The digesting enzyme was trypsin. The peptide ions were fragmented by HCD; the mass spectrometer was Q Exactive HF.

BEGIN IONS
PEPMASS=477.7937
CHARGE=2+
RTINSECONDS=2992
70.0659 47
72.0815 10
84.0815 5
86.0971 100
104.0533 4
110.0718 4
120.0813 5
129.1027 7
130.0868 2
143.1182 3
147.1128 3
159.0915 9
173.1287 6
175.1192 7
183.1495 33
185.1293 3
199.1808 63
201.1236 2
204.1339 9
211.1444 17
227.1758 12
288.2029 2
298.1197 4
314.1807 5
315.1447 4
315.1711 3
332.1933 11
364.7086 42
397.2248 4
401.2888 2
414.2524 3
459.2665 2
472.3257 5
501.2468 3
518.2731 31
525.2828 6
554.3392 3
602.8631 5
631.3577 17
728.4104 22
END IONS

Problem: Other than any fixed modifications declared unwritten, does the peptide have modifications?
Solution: Nope.

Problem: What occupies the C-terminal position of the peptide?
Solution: Lysine, i.e. K.

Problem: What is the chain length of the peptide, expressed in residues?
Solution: Length: 8 residues.

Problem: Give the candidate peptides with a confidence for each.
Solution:
* LLPLWQGK (98%)

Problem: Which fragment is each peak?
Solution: y1 at 147.11; y2 at 204.13; y3 at 332.19; y4 at 518.27; y5 at 631.36; y6 at 728.41; y6 2+ at 364.71; b2 at 227.18; y1-H2O at 129.10; y1-NH3 at 130.09; y3-H2O at 314.18; y4-NH3 at 501.25; a2 at 199.18; LP-CO internal at 183.15; LP internal at 211.14; WQ internal at 315.14; PLW internal at 397.22; PLWQ internal at 525.28; imm P at 70.07; imm K-NH3 at 84.08; imm L/I at 86.10; imm W at 159.09

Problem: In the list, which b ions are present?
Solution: b2.

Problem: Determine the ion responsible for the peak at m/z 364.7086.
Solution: At m/z 364.7086 the ion is y6 2+, which denotes the last 6 residues (PLWQGK), charge 2+.